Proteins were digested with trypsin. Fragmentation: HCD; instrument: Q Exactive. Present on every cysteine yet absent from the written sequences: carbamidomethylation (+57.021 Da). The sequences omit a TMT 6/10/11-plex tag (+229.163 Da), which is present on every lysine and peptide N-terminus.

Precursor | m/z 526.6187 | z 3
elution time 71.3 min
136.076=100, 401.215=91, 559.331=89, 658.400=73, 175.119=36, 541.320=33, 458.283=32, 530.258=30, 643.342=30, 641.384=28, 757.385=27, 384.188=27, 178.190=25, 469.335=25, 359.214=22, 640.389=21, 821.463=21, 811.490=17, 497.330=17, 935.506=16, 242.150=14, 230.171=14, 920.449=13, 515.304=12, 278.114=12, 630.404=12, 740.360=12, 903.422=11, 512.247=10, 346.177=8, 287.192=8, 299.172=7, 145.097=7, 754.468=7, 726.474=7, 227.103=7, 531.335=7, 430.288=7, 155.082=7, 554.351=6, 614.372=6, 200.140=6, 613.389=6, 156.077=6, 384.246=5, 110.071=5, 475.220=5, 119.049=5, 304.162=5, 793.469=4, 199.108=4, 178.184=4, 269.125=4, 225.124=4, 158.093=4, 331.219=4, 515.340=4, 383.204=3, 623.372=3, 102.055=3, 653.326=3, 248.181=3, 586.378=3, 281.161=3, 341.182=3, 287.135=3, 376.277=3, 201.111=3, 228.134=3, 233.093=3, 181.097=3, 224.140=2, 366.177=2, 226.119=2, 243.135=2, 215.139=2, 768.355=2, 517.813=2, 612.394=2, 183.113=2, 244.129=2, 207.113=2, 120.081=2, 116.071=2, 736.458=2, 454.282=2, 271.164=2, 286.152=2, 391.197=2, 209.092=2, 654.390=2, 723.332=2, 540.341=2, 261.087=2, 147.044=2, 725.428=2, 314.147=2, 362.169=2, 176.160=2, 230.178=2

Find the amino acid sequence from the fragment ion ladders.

Precursor at m/z 526.6187 and 3+, hence neutral mass 1576.834 Da.

With water plus a proton (19.018) as the starting point, the y ladder from the C-terminus reads:
y1 175.119: +156.101 = R
y2 304.162: +129.043 = E
y3 401.215: +97.053 = P
y4 530.258: +129.043 = E
y5 643.342: +113.084 = L/I
y6 757.385: +114.043 = N
y7 920.449: +163.064 = Y
Step from the final y ion to the whole peptide (MH+): 657.39 = unidentified residues

b series | from N-terminus | start H+ (1.007):
b1 359.214: +358.207 = E with the terminal +229.16
b2 458.283: +99.069 = V
b3 559.331: +101.048 = T
b4 658.400: +99.069 = V
b5 821.463: +163.063 = Y
b6 935.506: +114.043 = N

Peptide match EVTVYNLEPER; calc. mass 1576.830 Da. The ladders do not distinguish L from I.

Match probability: 0.99
Explained peaks: 175.119 is y1 | 304.162 is y2 | 401.215 is y3 | 201.111 is y3 2+ | 530.258 is y4 | 643.342 is y5 | 757.385 is y6 | 920.449 is y7 | 359.214 is b1 | 458.283 is b2 | 559.331 is b3 | 658.400 is b4 | 821.463 is b5 | 935.506 is b6 | 158.093 is y1-NH3 | 286.152 is y2-H2O | 287.135 is y2-NH3 | 383.204 is y3-H2O | 384.188 is y3-NH3 | 512.247 is y4-H2O | 740.360 is y6-NH3 | 903.422 is y7-NH3 | 541.320 is b3-H2O | 640.389 is b4-H2O | 331.219 is a1 | 430.288 is a2 | 531.335 is a3 | 630.404 is a4 | 793.469 is a5 | 199.108 is int. EP-CO | 200.140 is int. NL-CO | 209.092 is int. EP-H2O | 215.139 is int. LE-CO | 225.124 is int. LE-H2O | 227.103 is int. EP | 228.134 is int. NL | 243.135 is int. LE | 278.114 is int. YN | 391.197 is int. YNL | 102.055 is Imm-E | 136.076 is Imm-Y | 230.171 is whole tag